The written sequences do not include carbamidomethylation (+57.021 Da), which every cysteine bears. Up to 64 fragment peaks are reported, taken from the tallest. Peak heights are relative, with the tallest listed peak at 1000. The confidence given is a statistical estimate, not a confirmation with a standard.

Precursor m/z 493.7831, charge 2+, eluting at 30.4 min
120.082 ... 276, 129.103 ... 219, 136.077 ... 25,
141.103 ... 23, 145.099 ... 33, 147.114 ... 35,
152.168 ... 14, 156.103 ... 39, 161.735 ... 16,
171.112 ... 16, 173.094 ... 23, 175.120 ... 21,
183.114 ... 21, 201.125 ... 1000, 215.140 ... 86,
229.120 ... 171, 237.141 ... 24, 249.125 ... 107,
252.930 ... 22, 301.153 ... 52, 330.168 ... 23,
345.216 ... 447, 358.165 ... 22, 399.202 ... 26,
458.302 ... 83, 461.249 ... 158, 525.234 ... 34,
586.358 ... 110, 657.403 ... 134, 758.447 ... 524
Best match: N[Deamidated]ITAQLPTK [secure, 99%]
Modifications: deamidation on N1
Elemental formula: C43H75N11O15
Calculated mass: 985.5444 Da
Share of listed intensity explained: 78%
Cleavages seen: 6 of 8
Observed mass: 985.552 Da
Assigned peaks: y1-H2O 129.103, internal TA-CO 145.099, y1 147.114, internal TA 173.094, a2 201.125, internal IT 215.140, b2 229.120, internal TAQ 301.153, b3 330.168, y3 345.216, y4 458.302, y5 586.358, y6 657.403, y7 758.447

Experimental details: Sample: Homo sapiens. The enzyme used for digestion was trypsin. Fragmentation = HCD.